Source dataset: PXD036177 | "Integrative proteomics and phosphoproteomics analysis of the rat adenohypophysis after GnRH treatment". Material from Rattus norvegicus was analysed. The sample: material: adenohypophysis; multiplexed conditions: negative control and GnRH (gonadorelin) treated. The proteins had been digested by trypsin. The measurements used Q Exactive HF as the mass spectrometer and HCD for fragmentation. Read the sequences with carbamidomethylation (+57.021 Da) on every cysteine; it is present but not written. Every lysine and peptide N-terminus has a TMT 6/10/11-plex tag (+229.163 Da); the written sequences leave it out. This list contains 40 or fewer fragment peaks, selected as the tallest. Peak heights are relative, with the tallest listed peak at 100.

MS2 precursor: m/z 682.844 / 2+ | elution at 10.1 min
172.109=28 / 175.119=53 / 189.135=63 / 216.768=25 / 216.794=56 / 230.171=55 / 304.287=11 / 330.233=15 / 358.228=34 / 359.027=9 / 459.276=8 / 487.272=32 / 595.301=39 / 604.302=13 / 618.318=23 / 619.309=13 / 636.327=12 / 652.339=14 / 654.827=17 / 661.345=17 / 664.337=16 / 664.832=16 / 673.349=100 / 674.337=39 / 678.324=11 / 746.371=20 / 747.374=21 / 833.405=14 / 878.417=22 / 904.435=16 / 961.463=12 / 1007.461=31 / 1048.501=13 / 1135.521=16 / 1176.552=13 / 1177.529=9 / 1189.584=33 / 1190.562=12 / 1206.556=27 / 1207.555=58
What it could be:
1. QEMQSAGSQR[Methyl], good
PTMs: methylation on R10 | Elemental formula: C51[13C]4H94N17[15N]O20S | Monoisotopic mass: 1363.6717 Da | Precursor neutral mass: 1363.673 Da
Fragment annotation:
189.135,y1+ +R[Methyl]
747.374,y7+
878.417,y8+ +M
1007.461,y9+ +E
358.228,b1+ +Q
487.272,b2+ +E
618.318,b3+ +M
746.371,b4+ +Q
833.405,b5+ +S
904.435,b6+ +A
961.463,b7+ +G
1048.501,b8+ +S
1176.552,b9+ +Q
172.109,y1-NH3+
330.233,a1+
459.276,a2+
674.337,parent-NH3++
230.171,cleaved tag